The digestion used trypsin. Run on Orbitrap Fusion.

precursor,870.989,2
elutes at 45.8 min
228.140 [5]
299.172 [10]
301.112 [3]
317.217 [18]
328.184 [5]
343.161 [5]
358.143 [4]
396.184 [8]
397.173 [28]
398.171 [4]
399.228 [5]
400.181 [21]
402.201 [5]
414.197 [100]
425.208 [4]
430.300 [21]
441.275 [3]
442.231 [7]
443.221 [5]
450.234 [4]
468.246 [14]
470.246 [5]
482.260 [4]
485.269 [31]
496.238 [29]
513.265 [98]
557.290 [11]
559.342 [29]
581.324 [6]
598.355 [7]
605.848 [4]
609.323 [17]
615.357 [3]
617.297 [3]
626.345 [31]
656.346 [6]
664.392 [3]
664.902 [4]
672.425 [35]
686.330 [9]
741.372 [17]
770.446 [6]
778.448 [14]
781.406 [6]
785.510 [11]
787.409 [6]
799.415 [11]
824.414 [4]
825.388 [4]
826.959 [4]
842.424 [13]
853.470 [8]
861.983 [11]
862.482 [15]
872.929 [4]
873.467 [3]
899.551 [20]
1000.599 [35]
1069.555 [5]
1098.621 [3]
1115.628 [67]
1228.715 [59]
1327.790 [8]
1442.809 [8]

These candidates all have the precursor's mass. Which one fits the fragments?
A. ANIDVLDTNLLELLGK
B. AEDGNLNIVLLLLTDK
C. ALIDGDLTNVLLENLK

A

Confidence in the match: very high
Peaks accounted for: b3+ 299.172; y3+ 317.217; internal IDV 328.184; internal NID 343.161; b4-H2O+ 396.184; b4-NH3+ 397.173; b4+ 414.197; y4+ 430.300; y8-H2O++ 441.275; internal NIDV 442.231; a5+ 485.269; b5-NH3+ 496.238; b5+ 513.265; y5+ 559.342; a6+ 598.355; y11-H2O++ 605.848; b6-NH3+ 609.323; b6+ 626.345; y12++ 664.392; y6+ 672.425; b7+ 741.372; y14++ 778.448; y7+ 785.510; b8-H2O+ 824.414; b8-NH3+ 825.388; y15-NH3++ 826.959; b8+ 842.424; precursor-H2O++ 861.983; precursor-NH3++ 862.482; y8+ 899.551; y9+ 1000.599; b10+ 1069.555; y10+ 1115.628; y11+ 1228.715; y12+ 1327.790; y13+ 1442.809